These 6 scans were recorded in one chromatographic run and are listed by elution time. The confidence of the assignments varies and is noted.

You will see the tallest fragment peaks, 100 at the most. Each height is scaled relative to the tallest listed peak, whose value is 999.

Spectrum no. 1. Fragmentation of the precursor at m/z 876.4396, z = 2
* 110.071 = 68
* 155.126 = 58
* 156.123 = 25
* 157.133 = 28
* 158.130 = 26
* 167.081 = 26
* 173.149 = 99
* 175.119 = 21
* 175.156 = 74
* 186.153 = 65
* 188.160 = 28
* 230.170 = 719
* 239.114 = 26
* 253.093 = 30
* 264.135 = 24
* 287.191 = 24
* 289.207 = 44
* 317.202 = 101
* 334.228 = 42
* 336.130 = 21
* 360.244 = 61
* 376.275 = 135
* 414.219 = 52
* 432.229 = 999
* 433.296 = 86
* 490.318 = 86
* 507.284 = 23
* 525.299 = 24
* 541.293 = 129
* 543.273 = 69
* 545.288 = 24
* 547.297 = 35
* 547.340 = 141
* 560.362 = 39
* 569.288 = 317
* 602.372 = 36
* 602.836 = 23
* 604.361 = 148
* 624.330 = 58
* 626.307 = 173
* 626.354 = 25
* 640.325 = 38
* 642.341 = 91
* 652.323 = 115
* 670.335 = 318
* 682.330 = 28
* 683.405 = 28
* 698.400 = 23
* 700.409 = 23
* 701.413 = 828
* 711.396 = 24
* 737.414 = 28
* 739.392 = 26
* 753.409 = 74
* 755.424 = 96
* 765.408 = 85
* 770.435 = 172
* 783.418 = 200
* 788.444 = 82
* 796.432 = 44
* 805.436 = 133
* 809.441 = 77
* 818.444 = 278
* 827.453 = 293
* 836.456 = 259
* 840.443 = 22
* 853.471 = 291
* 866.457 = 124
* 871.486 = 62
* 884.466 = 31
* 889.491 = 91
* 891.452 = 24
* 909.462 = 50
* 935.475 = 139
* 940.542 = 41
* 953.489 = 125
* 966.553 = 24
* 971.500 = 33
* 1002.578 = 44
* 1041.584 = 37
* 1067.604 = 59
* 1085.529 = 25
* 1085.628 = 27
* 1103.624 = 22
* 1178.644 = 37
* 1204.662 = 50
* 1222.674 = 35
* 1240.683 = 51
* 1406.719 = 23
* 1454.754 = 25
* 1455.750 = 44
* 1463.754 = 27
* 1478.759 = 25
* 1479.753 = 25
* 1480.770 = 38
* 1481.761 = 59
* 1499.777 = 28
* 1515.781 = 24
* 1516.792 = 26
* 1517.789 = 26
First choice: [+229.1629]-SDHTLTS[+79.9663]PGGGGK[+229.1629], 95%
Modified residues: a TMT 6/10/11-plex tag on the N-terminus, phosphorylation on S7 and a TMT 6/10/11-plex tag on K13 | Formula: C65[13C]8H121N18[15N]2O27P | Precursor error: -0.6 ppm | Bonds covered: 12 of 12 | Protein match: Nuclear receptor corepressor 2 (NCOR2, Q9Y618)
Peak identities: H immonium = 110.071; cleaved tag = 230.170; int. HT = 239.114; int. DH = 253.093; a1 = 289.207; b1 = 317.202; y1 = 376.275; b2-18 = 414.219; b2 = 432.229; y2 = 433.296; y3 = 490.318; a3 = 541.293; y4 = 547.340; b3 = 569.288; y5 = 604.361; a4 = 642.341; b4-18 = 652.323; b4 = 670.335; y6 = 701.413; a5 = 755.424; b5-18 = 765.408; y7-98 = 770.435; b5 = 783.418; prec-98^2 = 827.453; b6-18 = 866.457; y8-98 = 871.486; b6 = 884.466; b7-98 = 953.489; y11-98 = 1222.674

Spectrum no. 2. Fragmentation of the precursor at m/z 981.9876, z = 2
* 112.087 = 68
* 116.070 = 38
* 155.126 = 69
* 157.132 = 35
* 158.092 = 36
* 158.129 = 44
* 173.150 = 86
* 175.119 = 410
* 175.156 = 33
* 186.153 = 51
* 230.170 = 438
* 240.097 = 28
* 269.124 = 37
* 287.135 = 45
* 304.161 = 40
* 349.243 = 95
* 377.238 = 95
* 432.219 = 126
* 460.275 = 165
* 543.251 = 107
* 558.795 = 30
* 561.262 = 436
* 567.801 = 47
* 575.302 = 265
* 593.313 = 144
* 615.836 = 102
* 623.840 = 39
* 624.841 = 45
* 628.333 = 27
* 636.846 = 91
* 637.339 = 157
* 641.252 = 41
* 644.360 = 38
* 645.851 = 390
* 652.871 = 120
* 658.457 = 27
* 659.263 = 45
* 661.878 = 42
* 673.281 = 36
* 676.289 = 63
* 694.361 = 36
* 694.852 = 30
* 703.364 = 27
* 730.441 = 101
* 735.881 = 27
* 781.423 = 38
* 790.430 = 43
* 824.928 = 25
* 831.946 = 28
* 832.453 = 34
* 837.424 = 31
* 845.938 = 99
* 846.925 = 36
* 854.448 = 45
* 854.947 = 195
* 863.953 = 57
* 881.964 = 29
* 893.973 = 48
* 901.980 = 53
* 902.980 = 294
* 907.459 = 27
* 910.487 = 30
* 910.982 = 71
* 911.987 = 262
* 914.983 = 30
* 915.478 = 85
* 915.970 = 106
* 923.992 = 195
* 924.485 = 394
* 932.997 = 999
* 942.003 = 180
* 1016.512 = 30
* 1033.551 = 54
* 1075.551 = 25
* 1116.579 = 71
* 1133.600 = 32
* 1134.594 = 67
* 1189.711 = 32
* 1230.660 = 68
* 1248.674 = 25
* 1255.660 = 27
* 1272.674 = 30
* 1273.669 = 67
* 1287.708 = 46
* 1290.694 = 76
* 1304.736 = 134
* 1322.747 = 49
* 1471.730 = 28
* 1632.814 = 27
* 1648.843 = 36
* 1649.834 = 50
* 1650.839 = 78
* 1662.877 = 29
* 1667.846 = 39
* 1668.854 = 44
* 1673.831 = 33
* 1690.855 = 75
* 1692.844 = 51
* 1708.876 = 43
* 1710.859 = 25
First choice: [+229.1629]-FT[+79.9663]DTRK[+229.1629]DEQER, 98%
Modified residues: a TMT 6/10/11-plex tag on the N-terminus, phosphorylation on T2 and a TMT 6/10/11-plex tag on K6 | Formula: C74[13C]8H134N21[15N]2O30P | Precursor error: -0.4 ppm | Bonds covered: 9 of 10 | Protein match: Elongation factor 2 (EEF2, P13639)
Peak identities: R-17 immonium = 112.087; y1-17 = 158.092; y1 = 175.119; cleaved tag = 230.170; y2-17 = 287.135; y2 = 304.161; a1 = 349.243; b1 = 377.238; y3 = 432.219; b2-98 = 460.275; y4-18 = 543.251; y4 = 561.262; b3-98 = 575.302; y8-18^2 = 636.846; y8-17^2 = 637.339; y8^2 = 645.851; b7-98^2 = 652.871; y5-17 = 659.263; b3 = 673.281; y5 = 676.289; y9-18^2 = 694.361; y9-17^2 = 694.852; y9^2 = 703.364; int. DTRK[+229.1629] = 730.441; b9-98^2 = 781.423; b5-98 = 832.453; b10-98^2 = 845.938; prec-98^2 = 932.997; y6-17 = 1016.512; y6 = 1033.551; b6-98 = 1189.711; y8-18 = 1272.674; y8-17 = 1273.669; y8 = 1290.694; b7-98 = 1304.736

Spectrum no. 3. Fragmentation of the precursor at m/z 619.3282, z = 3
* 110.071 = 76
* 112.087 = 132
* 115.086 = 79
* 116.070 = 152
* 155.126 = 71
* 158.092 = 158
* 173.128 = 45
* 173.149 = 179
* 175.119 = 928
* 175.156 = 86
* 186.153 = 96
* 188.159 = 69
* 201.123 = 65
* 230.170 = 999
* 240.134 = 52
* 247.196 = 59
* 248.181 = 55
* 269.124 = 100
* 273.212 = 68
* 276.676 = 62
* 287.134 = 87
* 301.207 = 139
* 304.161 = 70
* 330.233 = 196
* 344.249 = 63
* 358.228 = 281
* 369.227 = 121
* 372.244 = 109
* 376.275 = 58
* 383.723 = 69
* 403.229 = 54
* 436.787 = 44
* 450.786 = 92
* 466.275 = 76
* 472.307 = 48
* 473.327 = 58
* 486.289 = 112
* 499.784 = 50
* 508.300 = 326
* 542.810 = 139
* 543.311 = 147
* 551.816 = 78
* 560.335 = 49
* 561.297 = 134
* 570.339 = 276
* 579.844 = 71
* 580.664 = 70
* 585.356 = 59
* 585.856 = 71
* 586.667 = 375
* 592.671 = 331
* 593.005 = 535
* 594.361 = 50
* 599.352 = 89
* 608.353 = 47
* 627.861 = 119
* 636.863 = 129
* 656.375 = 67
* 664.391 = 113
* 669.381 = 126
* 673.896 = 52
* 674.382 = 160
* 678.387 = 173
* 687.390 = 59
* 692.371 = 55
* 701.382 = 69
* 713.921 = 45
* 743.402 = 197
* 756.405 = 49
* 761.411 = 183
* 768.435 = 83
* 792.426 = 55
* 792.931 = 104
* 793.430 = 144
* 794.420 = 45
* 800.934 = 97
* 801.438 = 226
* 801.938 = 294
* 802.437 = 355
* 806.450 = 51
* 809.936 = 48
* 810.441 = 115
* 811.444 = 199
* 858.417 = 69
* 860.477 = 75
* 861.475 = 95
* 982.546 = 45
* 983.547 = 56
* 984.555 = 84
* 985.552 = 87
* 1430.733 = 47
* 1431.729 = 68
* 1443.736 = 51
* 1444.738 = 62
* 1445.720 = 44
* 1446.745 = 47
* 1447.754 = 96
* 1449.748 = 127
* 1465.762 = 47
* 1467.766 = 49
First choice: [+229.1629]-QQGK[+229.1629]DS[+79.9663]LGTVER, 99%
Modified residues: a TMT 6/10/11-plex tag on the N-terminus, a TMT 6/10/11-plex tag on K4 and phosphorylation on S6 | Formula: C69[13C]8H133N20[15N]2O28P | Precursor error: +1.1 ppm | Bonds covered: 10 of 11 | Protein match: Chromosome-associated kinesin KIF4A (KIF4A, O95239)
Peak identities: R-17 immonium = 112.087; y1-17 = 158.092; y1 = 175.119; cleaved tag = 230.170; y2-17 = 287.134; y2 = 304.161; a1 = 330.233; b1 = 358.228; y3 = 403.229; b4^2 = 450.786; b2 = 486.289; b5-17^2 = 499.784; b5^2 = 508.300; b6-98^2 = 542.810; b3 = 543.311; y5 = 561.297; prec-98^3 = 586.667; b7-98^2 = 599.352; y9-98^2 = 608.353; b8-98^2 = 627.861; y10-98^2 = 636.863; y6-18 = 656.375; y6 = 674.382; b9-98^2 = 678.387; y7-98 = 743.402

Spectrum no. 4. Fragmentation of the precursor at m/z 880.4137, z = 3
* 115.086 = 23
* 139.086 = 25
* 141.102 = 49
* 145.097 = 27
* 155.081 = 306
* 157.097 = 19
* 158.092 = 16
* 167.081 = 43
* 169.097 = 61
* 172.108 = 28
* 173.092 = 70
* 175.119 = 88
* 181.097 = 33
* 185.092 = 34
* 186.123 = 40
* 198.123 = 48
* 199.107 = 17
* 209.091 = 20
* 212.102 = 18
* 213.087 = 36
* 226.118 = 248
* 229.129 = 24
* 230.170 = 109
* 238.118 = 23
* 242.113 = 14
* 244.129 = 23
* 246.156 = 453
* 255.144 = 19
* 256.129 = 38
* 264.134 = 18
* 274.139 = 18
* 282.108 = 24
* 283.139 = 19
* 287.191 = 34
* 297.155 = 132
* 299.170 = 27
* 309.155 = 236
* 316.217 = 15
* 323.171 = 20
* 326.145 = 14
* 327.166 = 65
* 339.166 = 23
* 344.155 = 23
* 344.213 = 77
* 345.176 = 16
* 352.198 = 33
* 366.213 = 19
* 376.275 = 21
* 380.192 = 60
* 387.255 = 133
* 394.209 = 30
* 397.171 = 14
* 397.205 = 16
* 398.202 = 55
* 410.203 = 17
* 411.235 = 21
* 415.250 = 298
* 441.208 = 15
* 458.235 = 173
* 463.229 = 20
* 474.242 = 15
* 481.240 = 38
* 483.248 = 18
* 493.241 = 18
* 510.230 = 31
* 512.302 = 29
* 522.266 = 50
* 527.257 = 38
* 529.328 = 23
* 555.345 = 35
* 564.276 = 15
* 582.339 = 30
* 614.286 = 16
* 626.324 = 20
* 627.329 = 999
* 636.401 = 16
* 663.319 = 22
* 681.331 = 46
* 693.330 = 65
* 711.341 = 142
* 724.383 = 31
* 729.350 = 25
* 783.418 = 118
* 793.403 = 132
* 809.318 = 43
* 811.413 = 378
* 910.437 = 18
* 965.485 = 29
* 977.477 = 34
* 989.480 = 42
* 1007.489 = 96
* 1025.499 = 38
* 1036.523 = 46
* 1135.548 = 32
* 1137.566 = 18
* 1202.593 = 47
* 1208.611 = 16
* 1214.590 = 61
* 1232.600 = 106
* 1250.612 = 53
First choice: [+229.1629]-GGAPDPSPGATATPGAPAQPSS[+79.9663]PDAR, 90% / [+229.1629]-GGAPDPSPGATATPGAPAQPS[+79.9663]SPDAR, 5%
Positional isomers that this scan does not fully resolve.
Modified residues: a TMT 6/10/11-plex tag on the N-terminus and phosphorylation on S22 | Formula: C105[13C]4H173N31[15N]O42P | Precursor error: -1.3 ppm | Bonds covered: 16 of 25 | Protein match: Zinc finger and BTB domain-containing protein 7A (ZBTB7A, O95365)
Peak identities (top candidate): int. AP-28 = 141.102; int. AT-28 = 145.097; int. PG = 155.081; int. PS-28 = 157.097; y1-17 = 158.092; int. PS-18 = 167.081; int. AP = 169.097; int. AT = 173.092; y1 = 175.119; y3^2 = 181.097; int. PS = 185.092; int. QP-28 = 198.123; int. TP = 199.107; int. PD = 213.087; int. QP = 226.118; y2-17 = 229.129; cleaved tag = 230.170; int. TPG-18 = 238.118; int. SPG = 242.113; int. ATA = 244.129; y2 = 246.156; int. TPG = 256.129; y5-98^2 = 264.134; int. TAT = 274.139; b1 = 287.191; int. PAQ = 297.155; a2 = 316.217; int. PGAP = 323.171; int. PGAT = 327.166; int. PSPG = 339.166; y3-17 = 344.155; b2 = 344.213; int. ATAT = 345.176; a3 = 387.255; int. PAQP = 394.209; int. PDPS = 397.171; int. PGATA = 398.202; int. PSPGA = 410.203; b3 = 415.250; y4-17 = 441.208; y4 = 458.235; int. PAQPS = 481.240; b4 = 512.302; int. PGAPAQ = 522.266; y5-98 = 527.257; y6-98 = 614.286; b5 = 627.329; y7-98 = 711.341; b6 = 724.383; a7 = 783.418; b7-18 = 793.403; y7 = 809.318; b7 = 811.413; y9-98 = 910.437; b9 = 965.485; y10-98 = 1007.489; b10 = 1036.523; y12-98 = 1135.548; b11 = 1137.566; b12 = 1208.611; y13-98 = 1232.600

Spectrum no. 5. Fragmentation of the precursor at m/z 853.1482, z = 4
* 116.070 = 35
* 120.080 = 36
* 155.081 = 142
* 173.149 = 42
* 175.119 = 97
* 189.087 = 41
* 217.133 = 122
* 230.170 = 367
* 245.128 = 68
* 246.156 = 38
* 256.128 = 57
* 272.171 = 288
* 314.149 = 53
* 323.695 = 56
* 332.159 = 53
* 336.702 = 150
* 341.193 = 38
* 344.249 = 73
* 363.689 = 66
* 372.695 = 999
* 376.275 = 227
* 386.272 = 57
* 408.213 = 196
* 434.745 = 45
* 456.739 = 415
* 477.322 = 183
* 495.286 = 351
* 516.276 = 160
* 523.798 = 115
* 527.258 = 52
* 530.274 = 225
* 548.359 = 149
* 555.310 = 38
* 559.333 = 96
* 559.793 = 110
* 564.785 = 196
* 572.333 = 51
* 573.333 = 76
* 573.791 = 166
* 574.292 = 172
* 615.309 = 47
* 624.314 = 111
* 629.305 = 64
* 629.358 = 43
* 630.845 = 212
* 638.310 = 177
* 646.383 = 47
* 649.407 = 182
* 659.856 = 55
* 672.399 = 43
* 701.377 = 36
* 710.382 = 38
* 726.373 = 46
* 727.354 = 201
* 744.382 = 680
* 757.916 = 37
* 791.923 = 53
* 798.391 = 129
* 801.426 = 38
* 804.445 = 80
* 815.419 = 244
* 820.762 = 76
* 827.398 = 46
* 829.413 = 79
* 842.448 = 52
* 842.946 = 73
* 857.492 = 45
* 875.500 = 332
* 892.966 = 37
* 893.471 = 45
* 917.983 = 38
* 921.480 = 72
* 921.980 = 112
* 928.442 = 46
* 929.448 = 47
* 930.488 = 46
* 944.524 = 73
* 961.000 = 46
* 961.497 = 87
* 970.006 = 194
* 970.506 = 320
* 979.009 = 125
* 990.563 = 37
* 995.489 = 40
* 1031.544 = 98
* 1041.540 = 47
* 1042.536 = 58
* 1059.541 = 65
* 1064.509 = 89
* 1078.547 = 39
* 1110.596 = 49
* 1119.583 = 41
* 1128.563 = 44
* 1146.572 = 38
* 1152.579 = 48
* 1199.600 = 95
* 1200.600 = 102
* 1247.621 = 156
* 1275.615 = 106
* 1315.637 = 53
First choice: [+229.1629]-RGEGDAPFSEPGTTS[+79.9663]TQRPSS[+79.9663]PETATK[+229.1629], 20% / [+229.1629]-RGEGDAPFSEPGTT[+79.9663]STQRPSS[+79.9663]PETATK[+229.1629], 15% / [+229.1629]-RGEGDAPFSEPGTTSTQRPS[+79.9663]S[+79.9663]PETATK[+229.1629], 15% / [+229.1629]-RGEGDAPFSEPGTTST[+79.9663]QRPSS[+79.9663]PETATK[+229.1629], 15% / other, 35%
Positional isomers that this scan does not fully resolve.
Peak identities (top candidate): F immonium = 120.080; int. PG = 155.081; int. PF-28 = 217.133; cleaved tag = 230.170; int. PF = 245.128; int. PGT = 256.128; int. PFS-18 = 314.149; int. PFS = 332.159; int. RPS = 341.193; b5-18^2 = 363.689; b5^2 = 372.695; y1 = 376.275; b1 = 386.272; b6^2 = 408.213; b7^2 = 456.739; y2 = 477.322; y8-98^2 = 516.276; b8^2 = 530.274; y3 = 548.359; b3-17 = 555.310; b9-18^2 = 564.785; b3 = 572.333; b9^2 = 573.791; b9^2 M+1 = 574.292; b10-18^2 = 629.305; b4 = 629.358; b10^2 = 638.310; y4 = 649.407; b5-18 = 726.373; b5-17 = 727.354; b5 = 744.382; b6-17 = 798.391; b6 = 815.419; y6-18 = 857.492; y6 = 875.500; y7-98 = 944.524; a8 = 1031.544; b8 = 1059.541; b9-18 = 1128.563; b9 = 1146.572; a10 = 1247.621; b10 = 1275.615

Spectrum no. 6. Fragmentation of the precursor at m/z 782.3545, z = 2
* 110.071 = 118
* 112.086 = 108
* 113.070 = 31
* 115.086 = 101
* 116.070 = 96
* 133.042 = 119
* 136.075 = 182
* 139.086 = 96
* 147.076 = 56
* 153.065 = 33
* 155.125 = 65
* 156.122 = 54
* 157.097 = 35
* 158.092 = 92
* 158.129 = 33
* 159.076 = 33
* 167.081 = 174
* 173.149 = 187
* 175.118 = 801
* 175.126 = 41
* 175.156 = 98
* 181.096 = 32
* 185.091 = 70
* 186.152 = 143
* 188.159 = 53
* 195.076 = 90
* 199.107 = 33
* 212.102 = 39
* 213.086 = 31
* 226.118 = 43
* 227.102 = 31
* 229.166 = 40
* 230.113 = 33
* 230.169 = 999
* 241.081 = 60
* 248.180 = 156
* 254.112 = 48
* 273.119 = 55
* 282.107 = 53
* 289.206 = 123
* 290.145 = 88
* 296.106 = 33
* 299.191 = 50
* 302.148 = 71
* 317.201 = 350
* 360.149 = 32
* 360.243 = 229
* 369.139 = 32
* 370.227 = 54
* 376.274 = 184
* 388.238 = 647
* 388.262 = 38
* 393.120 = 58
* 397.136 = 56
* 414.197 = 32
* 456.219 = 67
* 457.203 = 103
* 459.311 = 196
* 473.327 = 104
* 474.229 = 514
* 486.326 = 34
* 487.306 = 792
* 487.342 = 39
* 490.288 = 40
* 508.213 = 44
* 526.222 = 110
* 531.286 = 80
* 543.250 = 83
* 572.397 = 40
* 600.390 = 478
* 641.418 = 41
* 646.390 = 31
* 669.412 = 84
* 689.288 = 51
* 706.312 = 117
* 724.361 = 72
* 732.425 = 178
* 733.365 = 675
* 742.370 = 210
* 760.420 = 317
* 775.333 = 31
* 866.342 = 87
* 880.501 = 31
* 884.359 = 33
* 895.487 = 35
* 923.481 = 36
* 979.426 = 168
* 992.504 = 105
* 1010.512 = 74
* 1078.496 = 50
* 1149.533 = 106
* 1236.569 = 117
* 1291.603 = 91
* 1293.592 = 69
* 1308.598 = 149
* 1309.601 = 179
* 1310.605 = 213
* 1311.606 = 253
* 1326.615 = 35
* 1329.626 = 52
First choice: [+229.1629]-SAVLC[+57.0215]YS[+79.9663]PSDR, 99%
Modified residues: a TMT 6/10/11-plex tag on the N-terminus, carbamidomethylation on C5 and phosphorylation on S7 | Formula: C60[13C]4H104N16[15N]O24PS | Precursor error: -3.7 ppm | Bonds covered: 9 of 10 | Protein match: Ankyrin repeat and LEM domain-containing protein 2 (ANKLE2, Q86XL3)
Peak identities: R-17 immonium = 112.086; C(cam) immonium = 133.042; Y immonium = 136.075; int. PS-28 = 157.097; y1-17 = 158.092; int. PS-18 = 167.081; y1 = 175.118; int. PS = 185.091; cleaved tag = 230.169; y2-17 = 273.119; a1 = 289.206; y2 = 290.145; b1 = 317.201; y3-17 = 360.149; a2 = 360.243; b2-18 = 370.227; b2 = 388.238; y4-18 = 456.219; y4-17 = 457.203; a3 = 459.311; y4 = 474.229; b3 = 487.306; y5-98 = 543.250; a4 = 572.397; b4 = 600.390; y6-98 = 706.312; a5 = 732.425; prec-98^2 = 733.365; b5 = 760.420; y7-98 = 866.342; a6 = 895.487; b6 = 923.481; y8-98 = 979.426; b7-98 = 992.504; y9-98 = 1078.496; y10-98 = 1149.533; b10-98 = 1291.603

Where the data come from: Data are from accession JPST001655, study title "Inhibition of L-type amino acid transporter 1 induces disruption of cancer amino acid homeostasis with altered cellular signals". Sample origin: Homo sapiens. Conditions of this sample: material: biliary tract cancer cells; strain: KKU-100; time: 15 min; extract: Fe(III)-IMAC phosphopeptide enrichment. Digestion protease: trypsin. Spectra were acquired on Q Exactive.